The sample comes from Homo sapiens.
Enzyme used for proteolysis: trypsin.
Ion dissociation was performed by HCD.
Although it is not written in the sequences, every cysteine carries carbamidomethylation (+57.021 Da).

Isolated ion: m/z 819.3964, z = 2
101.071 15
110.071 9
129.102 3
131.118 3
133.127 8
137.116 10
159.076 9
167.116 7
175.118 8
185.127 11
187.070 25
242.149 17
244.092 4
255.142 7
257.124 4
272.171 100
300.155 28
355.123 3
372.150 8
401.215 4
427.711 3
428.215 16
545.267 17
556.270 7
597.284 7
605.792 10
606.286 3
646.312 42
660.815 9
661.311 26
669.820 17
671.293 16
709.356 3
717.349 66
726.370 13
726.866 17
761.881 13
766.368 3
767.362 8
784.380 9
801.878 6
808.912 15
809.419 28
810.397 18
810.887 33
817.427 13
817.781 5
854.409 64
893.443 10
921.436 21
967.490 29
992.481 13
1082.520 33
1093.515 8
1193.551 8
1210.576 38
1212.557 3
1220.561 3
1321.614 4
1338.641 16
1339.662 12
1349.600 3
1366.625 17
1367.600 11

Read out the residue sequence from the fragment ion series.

The precursor, m/z 819.3964 with charge state 2+, has neutral mass 1636.778 Da.

y-ion series, C-terminus onward, starting at 19.018 (water plus a proton):
y1 175.118: +156.100 = R
y2 272.171: +97.053 = P
y3 401.215: +129.044 = E
y5 545.267: +144.052 = a gap that fits G + S (order open)
y6 646.312: +101.045 = T
y7 717.349: +71.037 = A
y8 854.409: +137.060 = H
y9 967.490: +113.081 = L/I
y10 1082.520: +115.030 = D
y11 1210.576: +128.056 = Q
y12 1338.641: +128.065 = Q
MH+ exceeds the last y ion by 299.14, corresponding to a gap that fits L/I + W (order open)

b ladder as read from the N-terminus, with a proton (1.007) as the base:
b ion 187.070: +186.063 = a gap that fits W, or A + D, or E + G (order open)
b ion 300.155: +113.085 = L/I
b ion 428.215: +128.060 = Q
b ion 556.270: +128.055 = Q
b ion 671.293: +115.023 = D
b ion 784.380: +113.087 = L/I
b ion 921.436: +137.056 = H
b ion 992.481: +71.045 = A
b ion 1093.515: +101.034 = T
b ion 1366.625: +273.110 = a gap that fits C(+57.02) + L/I, or S + W (order open)
Step from the final b ion to the whole peptide (MH+ - H2O): 253.15 = a gap that fits P + R (order open)

What the steps support is [186.063 Da]LQQDLHAT[144.052 Da]EPR; they leave the rest open. L is written for L/I.

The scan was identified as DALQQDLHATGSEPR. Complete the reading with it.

186.063 = DA (calculated 186.064)
144.052 = GS (calculated 144.053)
Its calculated mass is 1636.781 Da, and the precursor gives 1636.778.

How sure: very high, 99%
Peak identities: {"y1": 175.118, "y2": 272.171, "y3": 401.215, "y5": 545.267, "y6": 646.312, "y7": 717.349, "y8": 854.409, "y8++": 427.711, "y9": 967.490, "y10": 1082.520, "y11": 1210.576, "y11++": 605.792, "y12": 1338.641, "y12++": 669.820, "y13++": 726.370, "y14++": 761.881, "b2": 187.070, "b3": 300.155, "b4": 428.215, "b5": 556.270, "b6": 671.293, "b7": 784.380, "b8": 921.436, "b9": 992.481, "b10": 1093.515, "b13": 1366.625, "y2-NH3": 255.142, "y11-NH3": 1193.551, "y11-NH3++": 597.284, "y12-NH3": 1321.614, "y12-H2O++": 660.815, "y12-NH3++": 661.311, "b7-H2O": 766.368, "b7-NH3": 767.362, "b12-NH3": 1220.561, "b13-NH3": 1349.600, "a2": 159.076, "a8": 893.443, "parent-H2O++": 810.397, "parent-NH3++": 810.887, "int(AL)": 185.127, "int(LQ)": 242.149, "int(QD)": 244.092, "int(QQ)": 257.124, "int(QQD)": 372.150, "imm(Q)": 101.071, "imm(H)": 110.071, "y13++ isotope": 726.866}